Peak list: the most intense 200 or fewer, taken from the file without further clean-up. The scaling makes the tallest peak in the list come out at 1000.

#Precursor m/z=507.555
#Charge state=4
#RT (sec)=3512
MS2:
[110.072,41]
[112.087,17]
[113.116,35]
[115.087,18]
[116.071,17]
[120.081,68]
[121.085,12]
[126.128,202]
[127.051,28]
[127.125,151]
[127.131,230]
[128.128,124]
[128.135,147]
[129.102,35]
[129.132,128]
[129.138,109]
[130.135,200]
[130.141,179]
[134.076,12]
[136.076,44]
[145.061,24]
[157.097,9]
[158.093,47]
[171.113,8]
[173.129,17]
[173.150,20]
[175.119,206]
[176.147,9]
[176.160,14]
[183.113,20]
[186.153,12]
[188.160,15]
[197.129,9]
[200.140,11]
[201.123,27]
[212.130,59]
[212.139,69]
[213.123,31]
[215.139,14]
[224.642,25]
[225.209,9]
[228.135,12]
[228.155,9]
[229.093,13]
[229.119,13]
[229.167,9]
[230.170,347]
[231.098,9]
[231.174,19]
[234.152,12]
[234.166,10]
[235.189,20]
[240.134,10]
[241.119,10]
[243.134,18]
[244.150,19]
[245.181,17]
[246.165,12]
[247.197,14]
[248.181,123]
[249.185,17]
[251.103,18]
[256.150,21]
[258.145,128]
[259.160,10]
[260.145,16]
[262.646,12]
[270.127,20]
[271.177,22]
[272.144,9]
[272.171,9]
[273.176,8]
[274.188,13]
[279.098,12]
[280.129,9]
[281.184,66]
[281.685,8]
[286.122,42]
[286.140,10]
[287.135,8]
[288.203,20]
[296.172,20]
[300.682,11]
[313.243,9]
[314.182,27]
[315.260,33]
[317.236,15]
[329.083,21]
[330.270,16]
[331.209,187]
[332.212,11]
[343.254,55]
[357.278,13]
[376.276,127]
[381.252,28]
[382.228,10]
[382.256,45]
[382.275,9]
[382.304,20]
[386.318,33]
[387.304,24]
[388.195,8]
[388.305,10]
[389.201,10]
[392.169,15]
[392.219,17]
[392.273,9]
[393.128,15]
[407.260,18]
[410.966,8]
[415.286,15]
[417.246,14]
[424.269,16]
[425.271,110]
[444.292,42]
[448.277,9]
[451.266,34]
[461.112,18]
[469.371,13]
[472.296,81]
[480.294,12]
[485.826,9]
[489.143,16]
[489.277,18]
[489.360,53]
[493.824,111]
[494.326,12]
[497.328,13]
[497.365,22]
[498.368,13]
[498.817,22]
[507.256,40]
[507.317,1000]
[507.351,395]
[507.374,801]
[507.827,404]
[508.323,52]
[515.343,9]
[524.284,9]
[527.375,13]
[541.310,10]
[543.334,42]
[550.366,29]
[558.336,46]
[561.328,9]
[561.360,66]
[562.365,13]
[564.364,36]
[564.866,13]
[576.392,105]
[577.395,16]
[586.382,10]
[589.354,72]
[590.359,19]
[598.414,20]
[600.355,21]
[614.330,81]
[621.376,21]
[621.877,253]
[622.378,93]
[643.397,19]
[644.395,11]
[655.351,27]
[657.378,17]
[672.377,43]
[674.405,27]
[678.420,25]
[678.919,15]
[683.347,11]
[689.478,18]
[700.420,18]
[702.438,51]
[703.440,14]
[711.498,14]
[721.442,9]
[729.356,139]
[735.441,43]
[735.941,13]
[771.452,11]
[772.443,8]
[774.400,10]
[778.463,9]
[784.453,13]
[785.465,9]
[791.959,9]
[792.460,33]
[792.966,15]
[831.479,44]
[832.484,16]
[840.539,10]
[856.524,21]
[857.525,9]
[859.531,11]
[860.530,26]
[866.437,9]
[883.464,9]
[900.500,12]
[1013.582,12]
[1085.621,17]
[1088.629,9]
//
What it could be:
#1 (+229.16)-IEAGGK(+229.16)LDLNNIGVR (99%)
Formula: C83[13C]8H157N23[15N]2O26 | Theoretical neutral mass: 2026.1941 Da | Explained intensity: 35% | Backbone bonds with an ion: 14 of 14 | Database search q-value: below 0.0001 | Protein: Photosystem II extrinsic protein U (psbU, Q31M07) | Protein positions: 52-66 | Protein's organism: Synechococcus elongatus | Neutral mass: 2026.191 Da
Fragment annotation:
m/z 230.170: whole tag
m/z 621.877: b8^2
m/z 127.131: tag reporter
m/z 175.119: y1
m/z 126.128: tag reporter
m/z 130.135: tag reporter
m/z 331.209: y3
m/z 130.141: tag reporter
m/z 127.125: tag reporter
m/z 128.135: tag reporter
m/z 129.132: tag reporter
m/z 128.128: tag reporter
m/z 129.138: tag reporter
m/z 622.378: b8^2+i
m/z 472.296: b2
m/z 343.254: b1
m/z 158.093: y1-17
m/z 558.336: y5
m/z 672.377: y6
m/z 735.441: b10^2
m/z 543.334: b3
m/z 444.292: y4
m/z 564.364: b7^2
m/z 315.260: a1
m/z 792.460: b11^2
m/z 314.182: y3-17
m/z 655.351: y6-17
m/z 678.420: b9^2
m/z 498.817: b6-18^2
m/z 600.355: b4
m/z 643.397: int. GK(+229.16)LD
m/z 231.174: whole tag+i
m/z 657.378: b5
m/z 112.087: imm. R-17
m/z 792.966: b11^2+i
m/z 678.919: b9^2+i
m/z 564.866: b7^2+i
m/z 735.941: b10^2+i
m/z 274.188: y2
m/z 1013.582: y9
m/z 644.395: int. GK(+229.16)LD+i
m/z 332.212: y3+i
m/z 541.310: y5-17
m/z 883.464: y8-17
m/z 515.343: a3
m/z 778.463: y13^2

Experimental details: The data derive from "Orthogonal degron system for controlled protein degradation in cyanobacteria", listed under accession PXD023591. The sample was taken from Synechococcus elongatus PCC 7942 = FACHB-805. Peptides were generated by digestion with trypsin.